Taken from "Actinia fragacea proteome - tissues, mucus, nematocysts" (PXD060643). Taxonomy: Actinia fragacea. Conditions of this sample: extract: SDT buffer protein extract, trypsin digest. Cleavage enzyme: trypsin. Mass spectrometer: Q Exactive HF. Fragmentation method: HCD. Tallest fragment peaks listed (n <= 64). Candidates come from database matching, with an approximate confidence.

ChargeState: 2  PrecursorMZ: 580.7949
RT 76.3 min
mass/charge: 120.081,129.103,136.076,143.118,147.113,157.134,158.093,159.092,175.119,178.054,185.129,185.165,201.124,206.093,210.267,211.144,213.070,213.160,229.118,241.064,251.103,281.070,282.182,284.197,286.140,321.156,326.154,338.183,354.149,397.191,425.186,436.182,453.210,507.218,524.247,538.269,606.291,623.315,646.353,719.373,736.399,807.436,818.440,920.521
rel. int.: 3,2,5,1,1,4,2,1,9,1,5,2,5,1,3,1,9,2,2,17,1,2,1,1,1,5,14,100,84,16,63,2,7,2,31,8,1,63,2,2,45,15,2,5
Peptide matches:
1. C[Pyro-carbamidomethyl]PLALVADYR	0.75
Neutral mass: 1159.575 Da
Labelled peaks:
y2	338.183
b3	354.149
y5	623.315
b4	425.186
y6	736.399
y4	524.247
b2	241.064
a4	397.191
y7	807.436
a3	326.154
y1	175.119
a2	213.070
b5	538.269
y3	453.210
y2-NH3	321.156
immonium Y	136.076
int LA	185.129
y8	920.521
int LA-CO	157.134
y1-NH3	158.093
y3-NH3	436.182
int LV	213.160
int LV-CO	185.165
y4-NH3	507.218
y6-NH3	719.373
int VAD	286.140
int PL	211.144
y5-NH3	606.291
int PLA	282.182
int ALV	284.197